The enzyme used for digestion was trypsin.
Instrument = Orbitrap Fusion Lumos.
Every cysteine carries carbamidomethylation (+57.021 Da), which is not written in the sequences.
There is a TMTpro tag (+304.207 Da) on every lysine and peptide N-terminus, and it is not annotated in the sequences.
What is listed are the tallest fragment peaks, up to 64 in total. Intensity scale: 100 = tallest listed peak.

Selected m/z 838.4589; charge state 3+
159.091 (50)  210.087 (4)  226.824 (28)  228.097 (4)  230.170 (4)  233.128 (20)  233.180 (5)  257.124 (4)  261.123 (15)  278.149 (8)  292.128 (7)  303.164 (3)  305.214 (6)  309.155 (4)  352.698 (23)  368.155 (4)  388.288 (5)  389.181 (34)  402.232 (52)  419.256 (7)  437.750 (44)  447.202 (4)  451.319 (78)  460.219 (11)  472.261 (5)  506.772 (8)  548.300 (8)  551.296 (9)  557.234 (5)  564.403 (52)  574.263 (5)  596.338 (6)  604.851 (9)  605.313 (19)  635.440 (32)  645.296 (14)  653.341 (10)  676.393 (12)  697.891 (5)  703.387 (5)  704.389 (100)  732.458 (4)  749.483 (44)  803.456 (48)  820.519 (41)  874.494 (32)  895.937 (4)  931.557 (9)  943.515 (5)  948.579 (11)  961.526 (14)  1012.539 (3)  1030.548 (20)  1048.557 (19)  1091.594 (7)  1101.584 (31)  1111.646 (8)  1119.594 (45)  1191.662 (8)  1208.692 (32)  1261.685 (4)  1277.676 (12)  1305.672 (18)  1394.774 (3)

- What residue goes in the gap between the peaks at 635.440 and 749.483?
  A gap of 114.043 fits asparagine (N), residue mass 114.043.

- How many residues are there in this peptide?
  The peptide has 18 residues.

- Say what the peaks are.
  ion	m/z
y1 +K	451.32
y2 +L	564.40
y3 +A	635.44
y4 +N	749.48
y5 +A	820.52
y6 +Q	948.58
y7 +Y	1111.65
y8 +P	1208.69
y8^2	604.85
y9 +W	1394.77
y9^2	697.89
b1 +N	419.26
b2 +E	548.30
b4 +GV	704.39
b5 +V	803.46
b6 +A	874.49
b7 +S	961.53
b8 +S	1048.56
b9 +A	1119.59
b10 +W	1305.67
y4-17	732.46
y6-17	931.56
y8-17	1191.66
y8-17^2	596.34
b7-18	943.52
b8-18	1030.55
b9-18	1101.58
a4	676.39
a9	1091.59
a10	1277.68
internal PY-28	233.13
internal ANA	257.12
internal PY	261.12
internal YQ	292.13
internal PYQ	389.18
internal WPY	447.20
internal PYQA	460.22
internal PYQAN	574.26
internal PYQANA	645.30
Imm-W	159.09
cleaved tag	305.21

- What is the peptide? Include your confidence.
  NEGVVASSAWPYQANALK
Chance of being right: 0.99

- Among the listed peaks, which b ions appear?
  b1, b2, b4, b5, b6, b7, b8, b9 and b10.

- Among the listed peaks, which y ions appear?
  y1, y2, y3, y4, y5, y6, y7, y8 and y9.